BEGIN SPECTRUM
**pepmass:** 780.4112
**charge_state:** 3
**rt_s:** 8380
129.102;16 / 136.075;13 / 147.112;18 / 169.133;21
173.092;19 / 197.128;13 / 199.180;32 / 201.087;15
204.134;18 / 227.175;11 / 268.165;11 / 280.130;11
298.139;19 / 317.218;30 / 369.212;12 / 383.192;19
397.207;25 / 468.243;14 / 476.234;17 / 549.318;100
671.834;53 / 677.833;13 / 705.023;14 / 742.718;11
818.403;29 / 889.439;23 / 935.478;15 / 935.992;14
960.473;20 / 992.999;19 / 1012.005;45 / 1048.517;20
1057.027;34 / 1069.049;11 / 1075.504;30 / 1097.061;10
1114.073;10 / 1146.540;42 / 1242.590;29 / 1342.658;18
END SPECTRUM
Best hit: LLQDSGEVREDLRLPEGDLGK
Est. probability: 90%
Calculated monoisotopic mass: 2338.2129 Da
Mass error: -0.5 ppm
Explained intensity: 50%
Cleavages seen: 8 of 20
Taxon: Homo sapiens
Fragment matches:
y10++	549.318
b18++	1012.005
y19++	1057.027
a2	199.180
y3	317.218
b11	1242.590
int LPEG	397.207
y19-NH3++	1048.517
y18++	992.999
y1	147.112
y2	204.134
y1-H2O	129.102
y17++	935.478
y19+++	705.023
y20+++	742.718
b2	227.175
b20++	1097.061

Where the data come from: The sample was obtained from Homo sapiens. Sample conditions: material: colorectal tissue, microdissected cells (FFPE); clinical group: normal mucosa. The method of fragmentation was HCD.